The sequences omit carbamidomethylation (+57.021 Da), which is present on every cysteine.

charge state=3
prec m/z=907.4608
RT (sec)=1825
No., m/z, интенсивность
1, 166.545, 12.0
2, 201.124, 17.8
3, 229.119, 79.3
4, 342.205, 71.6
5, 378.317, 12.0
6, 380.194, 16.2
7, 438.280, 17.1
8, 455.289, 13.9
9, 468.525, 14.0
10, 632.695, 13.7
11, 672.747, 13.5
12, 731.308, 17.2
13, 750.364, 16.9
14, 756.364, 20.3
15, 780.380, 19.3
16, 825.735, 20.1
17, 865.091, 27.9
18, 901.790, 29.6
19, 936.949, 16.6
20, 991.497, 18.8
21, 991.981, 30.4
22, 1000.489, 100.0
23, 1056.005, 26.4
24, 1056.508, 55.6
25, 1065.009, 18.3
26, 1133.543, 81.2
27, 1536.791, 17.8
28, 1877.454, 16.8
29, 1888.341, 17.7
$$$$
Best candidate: DLLLHEPYVDLVNLLLTCGEEVK, carrying a potassium ion in place of a proton (+37.956 Da) at an undetermined site
Assignment confidence: 40%
Peaks accounted for: 201.12 a2, 229.12 b2, 342.21 b3, 380.19 internal LHE, 455.29 b4, 780.38 b13++, 901.79 p-NH3+++, 991.50 y17-H2O++, 991.98 y17-NH3++, 1000.49 y17++, 1056.01 y18-H2O++, 1056.51 y18-NH3++, 1065.01 y18++, 1133.54 y19++

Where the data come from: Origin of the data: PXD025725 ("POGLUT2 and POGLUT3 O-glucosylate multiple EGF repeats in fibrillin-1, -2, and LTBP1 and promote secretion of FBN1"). The sample comes from Homo sapiens. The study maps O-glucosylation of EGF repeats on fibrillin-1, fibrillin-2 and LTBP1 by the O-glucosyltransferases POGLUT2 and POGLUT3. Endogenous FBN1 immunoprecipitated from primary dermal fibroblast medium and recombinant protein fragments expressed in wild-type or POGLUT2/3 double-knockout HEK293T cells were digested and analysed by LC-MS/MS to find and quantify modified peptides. Sample details: strain: HEK293T; material: recombinant protein purified from conditioned medium; genotype: POGLUT2 and POGLUT3 double knockout; protein: FBN2 C-terminal fragment. Digested with trypsin. Spectra from Q Exactive, fragmentation method HCD.